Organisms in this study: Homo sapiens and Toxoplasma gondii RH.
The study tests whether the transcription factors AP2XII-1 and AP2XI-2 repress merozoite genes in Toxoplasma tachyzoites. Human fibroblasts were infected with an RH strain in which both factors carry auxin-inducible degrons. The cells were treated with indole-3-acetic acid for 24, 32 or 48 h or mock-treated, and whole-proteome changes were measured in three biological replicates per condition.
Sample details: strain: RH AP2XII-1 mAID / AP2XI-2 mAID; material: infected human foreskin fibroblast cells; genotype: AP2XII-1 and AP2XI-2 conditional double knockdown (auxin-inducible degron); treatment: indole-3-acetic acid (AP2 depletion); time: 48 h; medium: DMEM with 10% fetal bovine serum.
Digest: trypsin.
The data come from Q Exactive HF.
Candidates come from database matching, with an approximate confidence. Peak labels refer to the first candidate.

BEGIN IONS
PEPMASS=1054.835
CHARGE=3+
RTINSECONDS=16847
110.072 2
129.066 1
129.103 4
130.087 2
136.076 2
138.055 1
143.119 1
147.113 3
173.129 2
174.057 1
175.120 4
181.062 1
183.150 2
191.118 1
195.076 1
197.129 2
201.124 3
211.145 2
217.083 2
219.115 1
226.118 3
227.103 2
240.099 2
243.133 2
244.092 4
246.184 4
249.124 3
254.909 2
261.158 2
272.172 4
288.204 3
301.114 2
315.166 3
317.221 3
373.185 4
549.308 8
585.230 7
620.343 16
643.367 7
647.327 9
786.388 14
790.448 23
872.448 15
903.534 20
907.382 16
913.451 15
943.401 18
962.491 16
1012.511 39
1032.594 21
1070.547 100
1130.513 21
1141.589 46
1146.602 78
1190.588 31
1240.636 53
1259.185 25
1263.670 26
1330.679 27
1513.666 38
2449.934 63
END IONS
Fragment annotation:
1146.602	y11+
790.448	y8+
1032.594	y10+
903.534	y9+
943.401	b16-H2O++
620.343	y6+
549.308	y5+
129.103	y1-H2O+
246.184	y2+
201.124	y4-NH3++
317.221	y3+
147.113	y1+
301.114	b3+
110.072	H immonium
130.087	y1-NH3+
Assignment: GQDM(ox)ETEAHQNKLEEM(ox)INELAVAMTAVK
Estimated confidence: probable, 90%
Modified residues: oxidation on M4 and oxidation on M16 | Intensity explained: 25% | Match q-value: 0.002 | Measured neutral mass: 3161.483 Da | Stretches of unproven order: G1-D3, M4-I17, A21-V22, M24-T25